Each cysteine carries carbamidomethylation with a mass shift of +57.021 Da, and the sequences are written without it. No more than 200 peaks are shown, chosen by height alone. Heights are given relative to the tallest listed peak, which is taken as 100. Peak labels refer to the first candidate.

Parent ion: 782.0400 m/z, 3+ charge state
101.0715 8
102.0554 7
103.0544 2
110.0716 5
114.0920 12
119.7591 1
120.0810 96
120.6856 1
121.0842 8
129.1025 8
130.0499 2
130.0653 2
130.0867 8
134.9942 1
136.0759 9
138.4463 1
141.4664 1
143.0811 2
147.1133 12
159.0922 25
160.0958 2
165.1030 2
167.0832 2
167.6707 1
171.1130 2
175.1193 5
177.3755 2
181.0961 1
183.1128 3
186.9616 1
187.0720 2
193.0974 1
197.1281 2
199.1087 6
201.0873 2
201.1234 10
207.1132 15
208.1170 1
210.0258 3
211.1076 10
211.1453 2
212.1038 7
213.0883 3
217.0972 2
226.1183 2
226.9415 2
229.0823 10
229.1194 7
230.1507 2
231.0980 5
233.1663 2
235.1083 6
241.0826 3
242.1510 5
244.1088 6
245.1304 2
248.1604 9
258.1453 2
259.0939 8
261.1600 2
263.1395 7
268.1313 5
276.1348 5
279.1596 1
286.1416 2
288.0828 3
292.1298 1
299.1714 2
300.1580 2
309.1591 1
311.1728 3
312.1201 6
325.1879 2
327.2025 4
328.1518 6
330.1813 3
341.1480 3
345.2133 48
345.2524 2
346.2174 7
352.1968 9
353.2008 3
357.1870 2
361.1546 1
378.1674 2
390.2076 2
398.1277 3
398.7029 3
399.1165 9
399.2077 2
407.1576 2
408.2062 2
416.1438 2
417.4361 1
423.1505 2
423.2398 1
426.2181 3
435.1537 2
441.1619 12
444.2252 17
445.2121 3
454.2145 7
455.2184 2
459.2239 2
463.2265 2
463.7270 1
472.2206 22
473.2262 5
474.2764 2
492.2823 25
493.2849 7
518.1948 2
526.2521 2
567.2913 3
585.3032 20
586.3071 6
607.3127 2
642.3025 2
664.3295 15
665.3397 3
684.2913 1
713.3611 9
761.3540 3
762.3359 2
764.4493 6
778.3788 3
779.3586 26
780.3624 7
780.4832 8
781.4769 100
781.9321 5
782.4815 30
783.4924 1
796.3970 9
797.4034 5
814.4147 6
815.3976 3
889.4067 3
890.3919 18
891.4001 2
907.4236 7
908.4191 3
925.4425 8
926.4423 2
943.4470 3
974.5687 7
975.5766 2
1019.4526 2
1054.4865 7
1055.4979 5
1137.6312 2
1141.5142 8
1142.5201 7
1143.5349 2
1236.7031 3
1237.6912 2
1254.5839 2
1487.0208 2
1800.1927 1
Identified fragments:
147.1133,y1 +K
248.1604,y2 +T
345.2133,y3 +P
492.2823,y4 +F
607.3127,y5 +D
664.3295,y6 +G
779.3586,y7 +D
907.4236,y8 +Q
454.2145,y8++
1054.4865,y9 +F
1141.5142,y10 +S
1254.5839,y11 +L
229.1194,b2 +[+42.0106]-VS
286.1416,b3 +G
472.2206,b4 +W
585.3032,b5 +L
713.3611,b6 +Q
814.4147,b7 +T
943.4470,b8 +E
129.1025,y1-H2O
130.0867,y1-NH3
230.1507,y2-H2O
327.2025,y3-H2O
474.2764,y4-H2O
761.3540,y7-H2O
762.3359,y7-NH3
889.4067,y8-H2O
890.3919,y8-NH3
445.2121,y8-H2O++
211.1076,b2-H2O
268.1313,b3-H2O
567.2913,b5-H2O
796.3970,b7-H2O
925.4425,b8-H2O
114.0920,a1
201.1234,a2
258.1453,a3
444.2252,a4
171.1130,int PT-CO
181.0961,int PT-H2O
199.1087,int PT
207.1132,int SF-CO
213.0883,int TE-H2O
217.0972,int SF-H2O
231.0980,int TE
233.1663,int FL-CO
235.1083,int SF
242.1510,int LQ
244.1088,int GW
245.1304,int FP
261.1600,int FL
276.1348,int FQ
288.0828,int DGD
378.1674,int TEF
416.1438,int QDGD
435.1537,int DGDF
101.0715,imm Q
102.0554,imm E
120.0810,imm F
159.0922,imm W
121.0842,imm F iso1
160.0958,imm W iso1
208.1170,int SF-CO iso1
346.2174,y3 iso1
473.2262,b4 iso1
493.2849,y4 iso1
586.3071,b5 iso1
780.3624,y7 iso1
797.4034,b7-H2O iso1
891.4001,y8-NH3 iso1
908.4191,y8 iso1
926.4423,b8-H2O iso1
1055.4979,y9 iso1
1142.5201,y10 iso1
Potential peptides:
- [+42.0106]-VSGWLQTEFLSFQDGDFPTK - very high, 99%
PTMs: acetylation on the N-terminus
Chemical formula: C109H154N24O34
Calculated mass: 2343.1059 Da
Cleavages seen: 18 of 19
Protein's organism: Homo sapiens

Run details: This one is from Homo sapiens. The proteins underwent trypsin digestion. Fragmentation was done with HCD.